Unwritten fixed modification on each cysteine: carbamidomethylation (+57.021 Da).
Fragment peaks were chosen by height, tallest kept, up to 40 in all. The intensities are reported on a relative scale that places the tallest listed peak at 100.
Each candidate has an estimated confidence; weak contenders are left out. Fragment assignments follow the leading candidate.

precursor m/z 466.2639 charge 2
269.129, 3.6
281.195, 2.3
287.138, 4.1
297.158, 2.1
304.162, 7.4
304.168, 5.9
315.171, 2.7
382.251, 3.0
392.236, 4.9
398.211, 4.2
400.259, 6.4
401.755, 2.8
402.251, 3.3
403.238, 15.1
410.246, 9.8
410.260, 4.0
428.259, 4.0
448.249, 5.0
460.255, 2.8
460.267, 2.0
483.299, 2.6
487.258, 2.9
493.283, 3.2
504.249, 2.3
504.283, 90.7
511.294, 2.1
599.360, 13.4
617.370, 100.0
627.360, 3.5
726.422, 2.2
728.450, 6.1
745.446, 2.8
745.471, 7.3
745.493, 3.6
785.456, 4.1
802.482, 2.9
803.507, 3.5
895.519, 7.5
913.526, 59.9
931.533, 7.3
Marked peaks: 287.138 y2-NH3+ | 297.158 b3-H2O+ | 304.162 y2+ | 315.171 b3+ | 400.259 a4+ | 403.238 y3+ | 410.246 b4-H2O+ | 428.259 b4+ | 487.258 y4-NH3+ | 504.283 y4+ | 511.294 b5-H2O+ | 599.360 y5-H2O+ | 617.370 y5+ | 728.450 y6-NH3+ | 745.446 y6+ | 785.456 y7-NH3+ | 802.482 y7+ | 931.533 p+
Rank 1: EGKLTVER - high, 99%
Mods: none; Precursor mass error: -0.2 ppm; Intensity explained: 67%; Bond coverage: 6 of 7; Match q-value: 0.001; Precursor neutral mass: 930.513 Da

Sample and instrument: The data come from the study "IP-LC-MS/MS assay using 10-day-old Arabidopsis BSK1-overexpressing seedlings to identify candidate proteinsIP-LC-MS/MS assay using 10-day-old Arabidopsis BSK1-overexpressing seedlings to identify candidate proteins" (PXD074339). The sample comes from Arabidopsis thaliana. Recorded for this sample: material: seedlings; time: 10 days; extract: anti-GFP immunoprecipitation. Digestion: trypsin. Which instrument and fragmentation? timsTOF Pro and CID.